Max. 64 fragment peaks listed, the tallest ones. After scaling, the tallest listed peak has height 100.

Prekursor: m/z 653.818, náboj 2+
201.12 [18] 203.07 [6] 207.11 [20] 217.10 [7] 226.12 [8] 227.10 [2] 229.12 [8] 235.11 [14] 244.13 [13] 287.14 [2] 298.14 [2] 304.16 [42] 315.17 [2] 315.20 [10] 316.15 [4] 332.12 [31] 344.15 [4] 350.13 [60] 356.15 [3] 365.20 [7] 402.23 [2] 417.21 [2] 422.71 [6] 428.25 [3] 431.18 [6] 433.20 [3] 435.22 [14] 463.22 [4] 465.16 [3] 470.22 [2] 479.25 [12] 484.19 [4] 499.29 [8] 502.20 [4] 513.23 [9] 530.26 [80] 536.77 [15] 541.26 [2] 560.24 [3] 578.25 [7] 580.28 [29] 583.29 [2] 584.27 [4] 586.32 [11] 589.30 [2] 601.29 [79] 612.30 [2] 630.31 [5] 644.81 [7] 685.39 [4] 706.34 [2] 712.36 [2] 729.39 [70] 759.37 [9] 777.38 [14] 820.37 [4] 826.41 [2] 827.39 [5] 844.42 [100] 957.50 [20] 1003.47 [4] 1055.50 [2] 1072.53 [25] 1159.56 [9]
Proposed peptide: FSDIDKAPEER, very high
Modifications: none; Molecular formula: C56H87N15O21; Calculated monoisotopic mass: 1305.6201 Da; Matched intensity: 91%; Bond coverage: 9 of 10; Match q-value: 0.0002; Source protein: Elongation factor Tu (tuf, Q8KAH0)
Annotation: 844.42 (y7), 530.26 (y4), 601.29 (y5), 729.39 (y6), 350.13 (b3), 304.16 (y2), 332.12 (b3-H2O), 580.28 (y10++), 1072.53 (y9), 207.11 (a2), 957.50 (y8), 201.12 (int DI-CO), 536.77 (y9++), 235.11 (b2), 777.38 (b7), 435.22 (a4), 244.13 (int DK), 479.25 (y8++), 1159.56 (y10), 759.37 (b7-H2O), 513.23 (y4-NH3), 229.12 (int DI), 578.25 (b5), 644.81 (precursor-H2O++), 217.10 (b2-H2O), 365.20 (y6++), 431.18 (int SDID), 422.71 (y7++), 203.07 (int SD), 827.39 (y7-NH3), 316.15 (int SDI), 463.22 (b4), 584.27 (y5-NH3), 1003.47 (b9), 344.15 (int DID), 428.25 (int IDKA), 433.20 (y3), 356.15 (int PEE), 560.24 (b5-H2O), 298.14 (int APE), 1055.50 (y9-NH3), 227.10 (int PE), 315.17 (int DKA), 712.36 (y6-NH3), 583.29 (y5-H2O), 287.14 (y2-NH3), 826.41 (y7-H2O), 706.34 (b6)

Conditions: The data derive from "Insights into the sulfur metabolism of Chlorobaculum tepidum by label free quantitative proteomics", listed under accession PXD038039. The sample comes from Chlorobaculum tepidum TLS. Experimental condition: material: whole cell lysate; time: 20 hours post incubation. Digested with trypsin. These are HCD spectra.